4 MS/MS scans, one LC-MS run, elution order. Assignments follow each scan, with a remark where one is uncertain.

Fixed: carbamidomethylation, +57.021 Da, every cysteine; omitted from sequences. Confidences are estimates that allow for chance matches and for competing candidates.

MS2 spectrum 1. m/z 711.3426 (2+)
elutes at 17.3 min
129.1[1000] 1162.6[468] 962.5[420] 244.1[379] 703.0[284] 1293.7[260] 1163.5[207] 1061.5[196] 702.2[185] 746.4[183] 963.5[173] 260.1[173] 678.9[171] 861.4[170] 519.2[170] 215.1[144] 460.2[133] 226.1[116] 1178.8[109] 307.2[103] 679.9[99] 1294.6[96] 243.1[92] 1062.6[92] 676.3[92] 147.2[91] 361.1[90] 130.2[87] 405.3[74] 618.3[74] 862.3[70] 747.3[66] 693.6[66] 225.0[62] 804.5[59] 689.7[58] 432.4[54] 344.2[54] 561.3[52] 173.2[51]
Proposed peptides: unknown

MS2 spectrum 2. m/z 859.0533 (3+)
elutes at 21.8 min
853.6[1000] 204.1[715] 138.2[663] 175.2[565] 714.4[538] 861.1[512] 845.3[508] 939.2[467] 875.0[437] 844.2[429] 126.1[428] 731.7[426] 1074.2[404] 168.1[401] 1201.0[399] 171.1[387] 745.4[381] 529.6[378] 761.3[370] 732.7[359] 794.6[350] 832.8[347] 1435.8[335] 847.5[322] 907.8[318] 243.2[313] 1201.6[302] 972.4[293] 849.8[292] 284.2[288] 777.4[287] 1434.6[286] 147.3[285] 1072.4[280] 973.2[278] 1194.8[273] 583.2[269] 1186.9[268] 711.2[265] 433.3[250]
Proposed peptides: {"GLQEAAEERESAREEEEAEQER": "fairly high"}
PTMs: none
Molecular formula: C101H163N33O46
Precursor mass error: -1.9 ppm
Explained intensity: 30%
Protein: Neurosecretory protein VGF (VGF, O15240)
Assigned peaks: 171.1 = b2 | 175.2 = y1 | 583.2 = y14^3 | 714.4 = b13^2 | 731.7 = y12^2 | 761.3 = y6 | 907.8 = b16^2 | 939.2 = y15^2 | 972.4 = b17^2 | 1072.4 = b19^2 | 1074.2 = y18^2 | 1201.0 = b21^2

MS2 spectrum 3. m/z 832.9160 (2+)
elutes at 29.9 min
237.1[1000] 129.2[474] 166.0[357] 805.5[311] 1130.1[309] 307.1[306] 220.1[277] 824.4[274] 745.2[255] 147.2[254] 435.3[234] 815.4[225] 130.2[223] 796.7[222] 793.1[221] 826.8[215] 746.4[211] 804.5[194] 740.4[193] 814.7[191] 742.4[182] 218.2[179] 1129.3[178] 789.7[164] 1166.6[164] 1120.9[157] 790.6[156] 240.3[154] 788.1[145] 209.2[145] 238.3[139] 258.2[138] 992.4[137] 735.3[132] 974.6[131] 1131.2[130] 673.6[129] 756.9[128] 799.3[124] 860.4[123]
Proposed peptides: {"KGHQLQLDYFGACK": "fairly high"}
PTMs: only the fixed ones
Molecular formula: C74H113N21O21S
Precursor mass error: +2.0 ppm
Explained intensity: 24%
Protein: SPARC-like protein 1 (SPARCL1, Q14515)
Assigned peaks: 129.2 = y1-H2O | 147.2 = y1 | 307.1 = y2 | 435.3 = y4 | 740.4 = y12^2 | 745.2 = y6 | 805.5 = b7 | 860.4 = y7

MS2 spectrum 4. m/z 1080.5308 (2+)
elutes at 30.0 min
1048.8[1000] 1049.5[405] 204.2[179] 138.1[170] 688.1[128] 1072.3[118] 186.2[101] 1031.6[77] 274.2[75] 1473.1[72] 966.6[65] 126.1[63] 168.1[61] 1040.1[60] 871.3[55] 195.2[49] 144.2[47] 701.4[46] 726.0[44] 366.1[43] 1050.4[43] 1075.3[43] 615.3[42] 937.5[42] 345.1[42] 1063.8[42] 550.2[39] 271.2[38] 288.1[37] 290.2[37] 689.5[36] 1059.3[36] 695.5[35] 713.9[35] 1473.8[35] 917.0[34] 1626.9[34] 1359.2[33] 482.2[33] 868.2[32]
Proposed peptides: {"MRPSTDTITVM[+15.9949]VENSHGLR": "low"}
Assigned peaks: 345.1 = y3 | 482.2 = y4 | 688.1 = b6 | 1072.3 = precursor-NH3^2

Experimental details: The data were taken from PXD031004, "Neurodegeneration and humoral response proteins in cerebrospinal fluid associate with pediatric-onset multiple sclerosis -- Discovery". Species of origin: Homo sapiens. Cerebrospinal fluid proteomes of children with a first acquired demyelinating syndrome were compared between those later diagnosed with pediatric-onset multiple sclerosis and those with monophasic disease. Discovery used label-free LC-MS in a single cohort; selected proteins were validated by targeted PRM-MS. Recorded for this sample: material: cerebrospinal fluid; time: first demyelinating attack. Proteins were proteolysed with trypsin. The measurements were made on Orbitrap Fusion. Low-resolution MS/MS; allow 0.5 m/z on fragment masses.